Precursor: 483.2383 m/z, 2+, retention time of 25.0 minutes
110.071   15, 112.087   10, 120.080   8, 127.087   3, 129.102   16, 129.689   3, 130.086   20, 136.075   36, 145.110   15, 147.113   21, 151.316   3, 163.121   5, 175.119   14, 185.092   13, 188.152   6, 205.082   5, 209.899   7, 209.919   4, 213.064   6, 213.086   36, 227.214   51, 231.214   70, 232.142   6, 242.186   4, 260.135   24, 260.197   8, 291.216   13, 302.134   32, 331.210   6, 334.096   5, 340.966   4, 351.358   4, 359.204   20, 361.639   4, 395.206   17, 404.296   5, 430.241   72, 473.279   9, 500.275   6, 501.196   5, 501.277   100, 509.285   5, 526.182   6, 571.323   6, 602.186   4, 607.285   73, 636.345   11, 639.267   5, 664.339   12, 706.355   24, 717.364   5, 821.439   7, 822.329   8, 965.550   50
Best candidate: [iTRAQ4plex]-DVAAYPDA
Assignment confidence: confident, 99%
Other possibilities: none found
PTMs: an iTRAQ 4-plex tag on the N-terminus | Molecular formula: C40[13C]3H64N9[15N]O15 | Monoisotopic mass: 964.4624 Da | Explained intensity: 38% | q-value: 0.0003 | Precursor neutral mass: 964.462 Da | Stretches of unproven order: D7-A8
Fragment matches: 136.075: Imm-Y, 145.110: tag ion, 205.082: y2, 232.142: a1, 260.135: b1, 302.134: y3, 331.210: a2, 359.204: b2, 430.241: b3, 473.279: a4, 501.277: b4, 636.345: a5, 664.339: b5

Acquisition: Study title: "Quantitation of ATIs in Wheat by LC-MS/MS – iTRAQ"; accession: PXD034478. The study covers Triticum aestivum and Triticum turgidum subsp. durum. Sample details: material: wholemeal flour (grain); extract: total extractable protein (50% 1-propanol, Tris-HCl, DTT), tryptic peptides; itraq mix: control cultivar (114, 116) and ATI-silenced line (115, 117). The digestion used trypsin. Analysis was carried out on Q Exactive HF.